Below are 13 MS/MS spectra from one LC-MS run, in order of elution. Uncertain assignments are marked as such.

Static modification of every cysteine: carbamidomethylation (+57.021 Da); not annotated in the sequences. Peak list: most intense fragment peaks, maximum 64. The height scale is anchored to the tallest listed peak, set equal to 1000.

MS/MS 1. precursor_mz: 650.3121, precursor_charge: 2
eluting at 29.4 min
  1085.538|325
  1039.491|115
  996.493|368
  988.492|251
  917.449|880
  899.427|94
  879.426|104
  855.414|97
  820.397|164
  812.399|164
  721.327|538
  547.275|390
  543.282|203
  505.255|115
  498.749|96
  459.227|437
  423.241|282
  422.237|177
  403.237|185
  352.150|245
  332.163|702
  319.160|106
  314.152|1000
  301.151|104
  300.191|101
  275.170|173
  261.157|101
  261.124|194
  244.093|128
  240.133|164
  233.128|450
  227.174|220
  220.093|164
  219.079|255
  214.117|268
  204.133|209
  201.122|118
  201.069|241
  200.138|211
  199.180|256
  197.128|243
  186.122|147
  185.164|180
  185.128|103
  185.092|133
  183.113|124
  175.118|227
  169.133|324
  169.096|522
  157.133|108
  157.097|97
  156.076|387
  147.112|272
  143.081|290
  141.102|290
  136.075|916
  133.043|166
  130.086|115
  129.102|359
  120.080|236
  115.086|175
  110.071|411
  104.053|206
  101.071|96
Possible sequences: no reliable match

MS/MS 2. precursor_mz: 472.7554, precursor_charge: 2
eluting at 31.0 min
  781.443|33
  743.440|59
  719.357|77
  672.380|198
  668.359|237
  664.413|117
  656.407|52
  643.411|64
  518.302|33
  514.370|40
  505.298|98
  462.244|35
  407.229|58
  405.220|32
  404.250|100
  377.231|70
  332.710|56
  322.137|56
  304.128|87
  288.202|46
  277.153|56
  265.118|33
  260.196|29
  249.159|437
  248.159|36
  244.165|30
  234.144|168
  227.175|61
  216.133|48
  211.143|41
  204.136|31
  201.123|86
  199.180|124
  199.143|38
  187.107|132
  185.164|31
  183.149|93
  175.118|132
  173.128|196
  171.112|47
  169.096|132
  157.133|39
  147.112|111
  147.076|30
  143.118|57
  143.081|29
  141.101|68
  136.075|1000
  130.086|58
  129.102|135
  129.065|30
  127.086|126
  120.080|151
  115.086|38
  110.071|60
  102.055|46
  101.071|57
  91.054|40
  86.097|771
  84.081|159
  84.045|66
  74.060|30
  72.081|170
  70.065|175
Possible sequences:
#1 YIYTGLSK | secure, 99%
Fragment annotation:
- y1, 147.112
- y2, 234.144
- y4, 404.250
- y5, 505.298
- y6, 668.359
- y7, 781.443
- b2, 277.153
- y1-H2O, 129.102
- y1-NH3, 130.086
- y2-H2O, 216.133
- a2, 249.159
- internal GL-CO, 143.118
- internal GL, 171.112
- internal LS-CO, 173.128
- internal LS, 201.123
- internal YT, 265.118
- internal YTG-H2O, 304.128
- internal YTG, 322.137
- Imm-T, 74.060
- Imm-K-NH3, 84.081
- Imm-L/I, 86.097
- Imm-Y, 136.075

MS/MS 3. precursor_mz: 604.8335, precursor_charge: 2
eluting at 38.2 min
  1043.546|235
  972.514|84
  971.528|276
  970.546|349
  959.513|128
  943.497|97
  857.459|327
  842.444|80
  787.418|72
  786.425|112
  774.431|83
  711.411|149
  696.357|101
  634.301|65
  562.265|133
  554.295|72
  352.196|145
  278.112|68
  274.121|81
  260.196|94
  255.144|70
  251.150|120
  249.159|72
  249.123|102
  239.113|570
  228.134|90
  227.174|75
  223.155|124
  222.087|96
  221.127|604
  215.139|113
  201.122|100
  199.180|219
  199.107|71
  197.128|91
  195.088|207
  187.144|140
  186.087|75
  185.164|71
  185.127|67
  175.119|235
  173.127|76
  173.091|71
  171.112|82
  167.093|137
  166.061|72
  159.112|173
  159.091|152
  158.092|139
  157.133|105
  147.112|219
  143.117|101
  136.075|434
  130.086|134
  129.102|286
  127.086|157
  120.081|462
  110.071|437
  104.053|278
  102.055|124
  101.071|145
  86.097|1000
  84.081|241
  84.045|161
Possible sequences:
#1 THLAWINTPR | uncertain, 60%
#2 something unlisted | uncertain, 40%
Fragment annotation:
- y1, 175.119
- y6, 786.425
- y7, 857.459
- y8, 970.546
- b2, 239.113
- b3, 352.196
- y1-NH3, 158.092
- y2-NH3, 255.144
- Imm-L/I, 86.097
- Imm-H, 110.071
- Imm-W, 159.091

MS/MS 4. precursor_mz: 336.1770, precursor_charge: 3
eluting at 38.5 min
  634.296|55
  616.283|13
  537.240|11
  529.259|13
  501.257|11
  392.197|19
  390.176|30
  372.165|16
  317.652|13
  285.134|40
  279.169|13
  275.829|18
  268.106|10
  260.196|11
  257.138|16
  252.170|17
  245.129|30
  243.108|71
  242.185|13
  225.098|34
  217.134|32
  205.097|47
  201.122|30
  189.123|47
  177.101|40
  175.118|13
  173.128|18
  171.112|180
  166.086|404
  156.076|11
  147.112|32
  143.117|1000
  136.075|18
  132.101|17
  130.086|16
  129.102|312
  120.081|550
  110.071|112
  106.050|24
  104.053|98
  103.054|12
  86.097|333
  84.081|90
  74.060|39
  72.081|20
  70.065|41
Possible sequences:
#1 MIKPFFHS | probable, 95%
Fragment annotation:
- y1, 106.050
- y2, 243.108
- y3, 390.176
- y4, 537.240
- y5, 634.296
- y5(2+), 317.652
- b2, 245.129
- y2-H2O, 225.098
- y3-H2O, 372.165
- y5-H2O, 616.283
- a2, 217.134
- internal PFF, 392.197
- Imm-P, 70.065
- Imm-K-NH3, 84.081
- Imm-L/I, 86.097
- Imm-M, 104.053
- Imm-H, 110.071
- Imm-F, 120.081

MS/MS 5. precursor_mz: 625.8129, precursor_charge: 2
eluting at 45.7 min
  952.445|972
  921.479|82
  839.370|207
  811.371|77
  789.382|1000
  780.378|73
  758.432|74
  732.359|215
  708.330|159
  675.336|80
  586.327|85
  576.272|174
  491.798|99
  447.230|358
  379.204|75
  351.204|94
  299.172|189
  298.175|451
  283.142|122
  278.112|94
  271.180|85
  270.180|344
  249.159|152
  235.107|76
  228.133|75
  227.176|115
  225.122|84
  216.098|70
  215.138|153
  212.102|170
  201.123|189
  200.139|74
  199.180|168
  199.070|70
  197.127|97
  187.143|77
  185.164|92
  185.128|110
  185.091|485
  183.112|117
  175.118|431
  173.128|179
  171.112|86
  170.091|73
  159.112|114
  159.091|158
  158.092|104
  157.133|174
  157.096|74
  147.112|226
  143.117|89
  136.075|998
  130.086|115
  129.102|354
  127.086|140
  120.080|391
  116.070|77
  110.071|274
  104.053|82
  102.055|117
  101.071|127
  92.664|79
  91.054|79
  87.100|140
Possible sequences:
#1 [Carbamyl]-AAIYGGVEGGGTR | favoured, 75%
#2 something unlisted | outside chance, 25%
Fragment annotation:
- y1, 175.118
- y5, 447.230
- y8, 732.359
- y9, 789.382
- y10, 952.445
- b3, 299.172
- b6, 576.272
- b7, 675.336
- a2, 158.092
- a3, 271.180
- internal GGT, 216.098
- internal YGG, 278.112
- Imm-E, 102.055
- Imm-Y, 136.075

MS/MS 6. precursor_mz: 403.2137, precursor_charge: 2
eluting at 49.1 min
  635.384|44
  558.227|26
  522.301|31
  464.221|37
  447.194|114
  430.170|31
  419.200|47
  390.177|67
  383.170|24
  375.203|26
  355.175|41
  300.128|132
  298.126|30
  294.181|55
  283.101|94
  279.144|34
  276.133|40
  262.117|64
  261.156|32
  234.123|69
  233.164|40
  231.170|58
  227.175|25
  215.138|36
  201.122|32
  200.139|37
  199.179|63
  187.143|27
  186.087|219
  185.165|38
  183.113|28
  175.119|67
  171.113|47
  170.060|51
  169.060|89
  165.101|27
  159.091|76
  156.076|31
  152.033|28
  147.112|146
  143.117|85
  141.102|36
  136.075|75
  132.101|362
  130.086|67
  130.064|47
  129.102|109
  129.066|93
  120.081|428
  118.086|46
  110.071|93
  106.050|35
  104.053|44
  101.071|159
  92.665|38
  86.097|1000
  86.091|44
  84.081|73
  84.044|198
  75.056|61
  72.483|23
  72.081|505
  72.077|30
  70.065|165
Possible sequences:
#1 GQNFQVL | probable, 90%
Fragment annotation:
- y1, 132.101
- y2, 231.170
- b2, 186.087
- b3, 300.128
- b4, 447.194
- b2-NH3, 169.060
- b3-NH3, 283.101
- b4-NH3, 430.170
- b5-NH3, 558.227
- a4, 419.200
- internal NF-CO, 234.123
- internal NF, 262.117
- internal FQ, 276.133
- internal FQV, 375.203
- internal QNF, 390.177
- Imm-V, 72.081
- Imm-Q-NH3, 84.044
- Imm-L/I, 86.097
- Imm-Q, 101.071
- Imm-F, 120.081

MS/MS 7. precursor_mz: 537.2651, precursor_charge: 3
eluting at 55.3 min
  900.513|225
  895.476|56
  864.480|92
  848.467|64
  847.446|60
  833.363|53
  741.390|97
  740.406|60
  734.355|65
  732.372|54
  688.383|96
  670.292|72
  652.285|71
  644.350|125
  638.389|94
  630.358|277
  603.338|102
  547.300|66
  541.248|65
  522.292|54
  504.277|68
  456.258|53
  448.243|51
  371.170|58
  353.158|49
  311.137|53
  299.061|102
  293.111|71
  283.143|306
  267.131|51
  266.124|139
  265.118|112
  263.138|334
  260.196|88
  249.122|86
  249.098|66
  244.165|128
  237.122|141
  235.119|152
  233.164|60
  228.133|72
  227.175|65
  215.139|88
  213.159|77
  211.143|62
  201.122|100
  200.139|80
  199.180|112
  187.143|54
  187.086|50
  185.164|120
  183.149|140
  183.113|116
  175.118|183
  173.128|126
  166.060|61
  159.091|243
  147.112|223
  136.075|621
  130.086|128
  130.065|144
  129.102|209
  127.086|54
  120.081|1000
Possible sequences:
#1 FYEFQHQPSWLK | probable, 90%
Fragment annotation:
- y1, 147.112
- y2, 260.196
- y5, 630.358
- y7, 895.476
- y7(2+), 448.243
- b2, 311.137
- y1-H2O, 129.102
- y1-NH3, 130.086
- y6-H2O, 740.406
- y6-NH3, 741.390
- a2, 283.143
- internal PSW-H2O, 353.158
- internal PSW, 371.170
- internal FQHQ, 541.248
- Imm-F, 120.081
- Imm-Y, 136.075
- Imm-W, 159.091

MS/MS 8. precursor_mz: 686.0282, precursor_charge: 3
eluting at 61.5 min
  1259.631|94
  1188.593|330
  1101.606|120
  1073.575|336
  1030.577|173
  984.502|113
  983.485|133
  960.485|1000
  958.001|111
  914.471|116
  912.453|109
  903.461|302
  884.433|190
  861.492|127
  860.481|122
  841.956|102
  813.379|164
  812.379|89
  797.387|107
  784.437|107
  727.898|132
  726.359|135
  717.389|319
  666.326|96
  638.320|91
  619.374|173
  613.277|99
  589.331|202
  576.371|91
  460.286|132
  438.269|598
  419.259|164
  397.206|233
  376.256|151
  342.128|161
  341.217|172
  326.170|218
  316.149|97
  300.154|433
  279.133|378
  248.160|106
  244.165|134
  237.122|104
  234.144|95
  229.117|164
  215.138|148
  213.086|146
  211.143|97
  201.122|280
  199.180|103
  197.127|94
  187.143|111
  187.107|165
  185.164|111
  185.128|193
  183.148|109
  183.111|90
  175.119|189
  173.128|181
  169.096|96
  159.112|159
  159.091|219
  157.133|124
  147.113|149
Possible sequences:
#1 VSLDVNHFAPDELTVK[Carbamyl]TK | uncertain, 40%
#2 something unlisted | uncertain, 60%
Fragment annotation:
- y1, 147.113
- y2, 248.160
- y3, 419.259
- y5, 619.374
- y7, 861.492
- y9, 1073.575
- b2, 187.107
- b8, 912.453
- b9, 983.485
- b2-H2O, 169.096
- b4-H2O, 397.206
- a2, 159.112

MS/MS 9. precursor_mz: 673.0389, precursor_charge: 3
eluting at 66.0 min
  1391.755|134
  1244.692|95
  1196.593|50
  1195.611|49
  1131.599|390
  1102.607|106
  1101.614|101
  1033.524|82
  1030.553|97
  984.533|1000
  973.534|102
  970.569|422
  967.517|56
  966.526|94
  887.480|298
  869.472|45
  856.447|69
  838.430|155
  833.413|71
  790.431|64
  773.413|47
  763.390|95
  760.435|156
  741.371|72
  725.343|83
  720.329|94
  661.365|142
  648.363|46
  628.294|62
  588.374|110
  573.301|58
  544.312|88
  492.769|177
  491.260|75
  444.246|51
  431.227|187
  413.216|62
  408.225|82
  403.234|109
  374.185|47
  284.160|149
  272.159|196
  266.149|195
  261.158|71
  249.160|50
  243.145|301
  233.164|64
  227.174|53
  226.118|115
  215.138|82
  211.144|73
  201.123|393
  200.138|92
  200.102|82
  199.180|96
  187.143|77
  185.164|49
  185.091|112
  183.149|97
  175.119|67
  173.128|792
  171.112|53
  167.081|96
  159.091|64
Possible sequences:
#1 NKFKYLIDHPVSLTGAGR selected as M+1 | uncertain, 60%
#2 something unlisted | uncertain, 40%
Fragment annotation:
- y1, 175.119
- y7, 661.365
- y8, 760.435
- y16(2+), 887.480
- b2, 243.145
- b2-NH3, 226.118

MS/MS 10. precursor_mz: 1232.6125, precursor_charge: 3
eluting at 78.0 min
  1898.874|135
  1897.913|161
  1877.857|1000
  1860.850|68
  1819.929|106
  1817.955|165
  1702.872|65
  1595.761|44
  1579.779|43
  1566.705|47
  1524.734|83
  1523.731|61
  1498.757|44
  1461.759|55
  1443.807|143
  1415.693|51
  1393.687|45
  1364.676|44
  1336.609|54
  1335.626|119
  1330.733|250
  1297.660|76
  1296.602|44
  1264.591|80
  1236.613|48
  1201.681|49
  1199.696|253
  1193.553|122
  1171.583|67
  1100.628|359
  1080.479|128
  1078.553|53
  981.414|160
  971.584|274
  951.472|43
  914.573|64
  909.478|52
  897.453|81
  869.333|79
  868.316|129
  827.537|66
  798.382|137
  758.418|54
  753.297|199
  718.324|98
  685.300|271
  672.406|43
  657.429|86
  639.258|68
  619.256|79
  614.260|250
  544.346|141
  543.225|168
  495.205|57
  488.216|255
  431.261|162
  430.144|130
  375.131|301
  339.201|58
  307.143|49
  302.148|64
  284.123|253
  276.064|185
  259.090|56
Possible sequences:
#1 RNDNLLKALQLNELTM[Oxidation]DDDTAVLVIDNGSGMCK selected as M+3 | uncertain, 60%
#2 RN[Deamidated]DNLLKALQLNELTM[Oxidation]DDDTAVLVIDNGSGMCK selected as M+2 | outside chance, 10%
#3 RNDN[Deamidated]LLKALQLNELTM[Oxidation]DDDTAVLVIDNGSGMCK selected as M+2 | outside chance, 10%
#4 something unlisted | outside chance, 20%
Fragment annotation for the leading candidate:
- y2, 307.143
- y4, 495.205
- y6, 639.258
- y7, 753.297
- y8, 868.316
- y9, 981.414
- y10, 1080.479
- y11, 1193.553
- b26-H2O(2+), 1461.759

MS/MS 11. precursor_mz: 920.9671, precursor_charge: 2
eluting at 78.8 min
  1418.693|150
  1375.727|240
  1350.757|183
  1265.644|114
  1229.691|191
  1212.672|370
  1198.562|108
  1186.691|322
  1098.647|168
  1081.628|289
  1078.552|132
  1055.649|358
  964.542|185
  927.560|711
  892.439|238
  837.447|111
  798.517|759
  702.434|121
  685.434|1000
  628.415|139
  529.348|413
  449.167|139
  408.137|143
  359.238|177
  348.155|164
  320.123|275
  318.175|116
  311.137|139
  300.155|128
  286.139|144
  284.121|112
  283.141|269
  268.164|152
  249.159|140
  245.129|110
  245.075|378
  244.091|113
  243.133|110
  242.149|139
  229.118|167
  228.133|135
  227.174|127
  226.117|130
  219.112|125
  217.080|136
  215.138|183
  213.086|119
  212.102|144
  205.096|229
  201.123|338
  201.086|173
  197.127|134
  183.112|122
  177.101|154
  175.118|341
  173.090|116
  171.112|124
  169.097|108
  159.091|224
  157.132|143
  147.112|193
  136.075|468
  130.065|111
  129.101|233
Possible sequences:
#1 GFDEYMK[Carbamyl]ELGVGIALR | probable, 90%
Fragment annotation:
- y1, 175.118
- y3, 359.238
- y5, 529.348
- y6, 628.415
- y7, 685.434
- y8, 798.517
- y9, 927.560
- y10, 1098.647
- y11, 1229.691
- y15(2+), 892.439
- b2, 205.096
- b3, 320.123
- b4, 449.167
- y10-NH3, 1081.628
- y11-NH3, 1212.672
- y12-NH3, 1375.727
- a2, 177.101
- internal LG, 171.112
- internal EL-CO, 215.138
- internal DE-CO, 217.080
- internal GIA, 242.149
- internal EL, 243.133
- internal DE, 245.075
- internal ELG, 300.155
- internal DEY, 408.137
- Imm-Y, 136.075

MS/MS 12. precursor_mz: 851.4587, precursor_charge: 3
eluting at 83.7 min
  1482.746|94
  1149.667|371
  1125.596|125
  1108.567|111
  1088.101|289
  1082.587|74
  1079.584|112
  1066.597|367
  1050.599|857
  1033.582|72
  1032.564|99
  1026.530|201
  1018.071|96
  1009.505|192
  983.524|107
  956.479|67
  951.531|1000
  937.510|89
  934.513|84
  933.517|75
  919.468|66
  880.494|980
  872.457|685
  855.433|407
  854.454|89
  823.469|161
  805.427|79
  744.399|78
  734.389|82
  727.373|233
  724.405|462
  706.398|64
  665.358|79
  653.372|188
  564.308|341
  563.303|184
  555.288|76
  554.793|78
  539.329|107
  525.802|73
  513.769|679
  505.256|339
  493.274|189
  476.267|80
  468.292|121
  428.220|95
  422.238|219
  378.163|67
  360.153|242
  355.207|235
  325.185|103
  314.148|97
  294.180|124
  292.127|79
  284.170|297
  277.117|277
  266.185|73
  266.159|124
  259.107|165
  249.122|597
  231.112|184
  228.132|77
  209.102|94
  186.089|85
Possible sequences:
#1 EFTPPVQAAYQK[Carbamyl]VVAGVANALAHK | probable, 85%
#2 something unlisted | outside chance, 15%
Fragment annotation:
- y2, 284.170
- y3, 355.207
- y4, 468.292
- y5, 539.329
- y6, 653.372
- y7, 724.405
- y8, 823.469
- y9, 880.494
- y10, 951.531
- y10(2+), 476.267
- y11, 1050.599
- y11(2+), 525.802
- y12, 1149.667
- y21(2+), 1088.101
- b2, 277.117
- b3, 378.163
- y2-H2O, 266.159
- y10-NH3, 934.513
- y21-NH3(2+), 1079.584
- b2-H2O, 259.107
- b3-H2O, 360.153
- a2, 249.122
- internal AH, 209.102
- internal VQ, 228.132
- internal YQ, 292.127
- internal PPV, 294.180
- internal PVQ, 325.185
- internal PPVQ, 422.238
- internal PPVQA, 493.274
- internal PPVQAA, 564.308

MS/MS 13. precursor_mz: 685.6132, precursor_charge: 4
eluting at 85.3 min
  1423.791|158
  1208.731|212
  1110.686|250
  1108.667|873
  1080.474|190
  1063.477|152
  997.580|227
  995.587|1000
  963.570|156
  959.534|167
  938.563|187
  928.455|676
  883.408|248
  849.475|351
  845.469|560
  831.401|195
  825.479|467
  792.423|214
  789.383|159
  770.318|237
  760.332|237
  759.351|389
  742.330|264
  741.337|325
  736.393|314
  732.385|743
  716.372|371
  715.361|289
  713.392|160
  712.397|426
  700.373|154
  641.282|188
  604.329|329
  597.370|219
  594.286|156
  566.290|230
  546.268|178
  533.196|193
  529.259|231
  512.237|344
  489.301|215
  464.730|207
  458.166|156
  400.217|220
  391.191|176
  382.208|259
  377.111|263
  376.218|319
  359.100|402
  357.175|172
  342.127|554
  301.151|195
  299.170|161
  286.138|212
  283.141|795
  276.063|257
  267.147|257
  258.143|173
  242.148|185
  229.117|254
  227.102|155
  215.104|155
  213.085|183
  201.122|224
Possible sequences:
#1 EK[Carbamyl]VETELQGVCDTVLGLLDSHLIK | favoured, 65%
#2 [Carbamyl]-EKVETELQGVCDTVLGLLDSHLIK | outside chance, 20%
Fragment annotation for the leading candidate:
- y5, 597.370
- y6, 712.397
- y7, 825.479
- y8, 938.563
- y9, 995.587
- y10, 1108.667
- y14(2+), 792.423
- b2, 301.151
- b3, 400.217
- b4, 529.259
- b6, 759.351
- b2-H2O, 283.141
- b3-H2O, 382.208
- b4-NH3, 512.237
- b6-H2O, 741.337
- b6-NH3, 742.330
- internal LQG, 299.170
- internal CDT-H2O, 359.100
- internal CDT, 377.111

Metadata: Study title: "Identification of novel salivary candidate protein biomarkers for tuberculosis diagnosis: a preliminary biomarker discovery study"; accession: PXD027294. The specimen is from Homo sapiens. Recorded for this sample: material: saliva. Proteolysis: trypsin. Instrument: Q Exactive (fragmentation by HCD).